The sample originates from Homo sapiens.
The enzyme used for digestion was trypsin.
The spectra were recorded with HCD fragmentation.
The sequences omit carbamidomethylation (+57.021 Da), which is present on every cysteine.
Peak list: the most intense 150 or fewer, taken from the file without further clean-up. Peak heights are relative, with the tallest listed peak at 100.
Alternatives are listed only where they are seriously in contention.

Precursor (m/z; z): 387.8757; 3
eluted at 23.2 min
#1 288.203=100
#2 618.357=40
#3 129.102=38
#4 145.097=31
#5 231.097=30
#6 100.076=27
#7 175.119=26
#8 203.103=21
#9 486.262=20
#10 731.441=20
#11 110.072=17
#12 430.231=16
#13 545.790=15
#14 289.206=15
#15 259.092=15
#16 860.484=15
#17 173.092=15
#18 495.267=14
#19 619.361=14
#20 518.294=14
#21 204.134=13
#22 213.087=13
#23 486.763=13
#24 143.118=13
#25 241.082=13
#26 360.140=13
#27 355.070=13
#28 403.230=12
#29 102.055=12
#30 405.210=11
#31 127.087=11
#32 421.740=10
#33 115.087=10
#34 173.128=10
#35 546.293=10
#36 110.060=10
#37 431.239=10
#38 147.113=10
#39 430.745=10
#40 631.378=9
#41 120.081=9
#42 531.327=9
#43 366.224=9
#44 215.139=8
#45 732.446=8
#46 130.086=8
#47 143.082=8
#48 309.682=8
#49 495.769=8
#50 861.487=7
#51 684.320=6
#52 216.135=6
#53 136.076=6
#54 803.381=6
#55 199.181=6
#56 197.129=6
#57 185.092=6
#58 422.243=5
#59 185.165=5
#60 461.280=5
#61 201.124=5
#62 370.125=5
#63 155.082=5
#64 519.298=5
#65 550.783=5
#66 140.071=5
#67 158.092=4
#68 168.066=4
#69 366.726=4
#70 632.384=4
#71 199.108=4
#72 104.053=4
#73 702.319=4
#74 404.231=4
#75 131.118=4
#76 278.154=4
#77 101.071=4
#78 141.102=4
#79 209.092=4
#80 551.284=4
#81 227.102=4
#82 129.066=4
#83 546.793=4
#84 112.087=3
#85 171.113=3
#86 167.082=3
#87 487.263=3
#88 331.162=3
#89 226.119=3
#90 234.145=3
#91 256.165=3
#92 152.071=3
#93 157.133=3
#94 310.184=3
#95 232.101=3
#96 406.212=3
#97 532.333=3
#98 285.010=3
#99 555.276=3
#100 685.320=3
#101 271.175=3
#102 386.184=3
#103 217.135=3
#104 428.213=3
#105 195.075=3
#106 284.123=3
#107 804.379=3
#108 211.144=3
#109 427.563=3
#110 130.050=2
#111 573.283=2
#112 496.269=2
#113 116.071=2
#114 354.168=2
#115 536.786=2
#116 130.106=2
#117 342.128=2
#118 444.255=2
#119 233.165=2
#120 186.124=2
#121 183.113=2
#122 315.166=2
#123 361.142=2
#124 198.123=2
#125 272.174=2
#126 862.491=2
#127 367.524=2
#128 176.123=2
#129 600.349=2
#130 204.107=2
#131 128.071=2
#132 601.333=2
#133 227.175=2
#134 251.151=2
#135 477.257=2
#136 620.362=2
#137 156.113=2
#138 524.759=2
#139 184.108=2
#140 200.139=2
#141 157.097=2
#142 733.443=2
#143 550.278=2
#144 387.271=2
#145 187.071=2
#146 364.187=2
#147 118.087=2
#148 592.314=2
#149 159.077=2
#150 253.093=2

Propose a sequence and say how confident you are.
ATEEISKDLR, probability 0.99

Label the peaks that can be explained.
immonium E (102.055), immonium R-17 (112.087), a2 (145.097), b2-18 (155.082), y1-17 (158.092), b2 (173.092), y1 (175.119), y1 iso1 (176.123), y2-17 (271.175), b3-18 (284.123), y2 (288.203), y2 iso1 (289.206), y5^2 (309.682), y5^2 iso1 (310.184), int. SKD (331.162), int. TEE-18 (342.128), int. TEE (360.140), int. TEE iso1 (361.142), y6^2 (366.224), y6^2 iso1 (366.726), y3 (403.230), y3 iso1 (404.231), y7-18^2 (421.740), y7-18^2 iso1 (422.243), y7^2 (430.745), y8-18^2 (486.262), y8-18^2 iso1 (486.763), y8-18^2 iso2 (487.263), y8^2 (495.267), y8^2 iso1 (495.769), y8^2 iso2 (496.269), y4 (531.327), y4 iso1 (532.333), y9-18^2 (536.786), y9^2 (545.790), y9^2 iso1 (546.293), y9^2 iso2 (546.793), y5-18 (600.349), y5-17 (601.333), y5 (618.357), y5 iso1 (619.361), y5 iso2 (620.362), y6 (731.441), y6 iso1 (732.446), y6 iso2 (733.443), y7 (860.484), y7 iso1 (861.487), y7 iso2 (862.491)

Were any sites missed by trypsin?
n = 1; after K7.

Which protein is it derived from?
ATPase family AAA domain-containing protein 3B (ATAD3B, Q5T9A4), residues 421 to 430.

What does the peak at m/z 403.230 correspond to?
At m/z 403.230: y3, corresponding to the last 3 residues (DLR), charge 1+.

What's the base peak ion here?
At m/z 288.203: y2, corresponding to the last 2 residues (LR), charge 1+.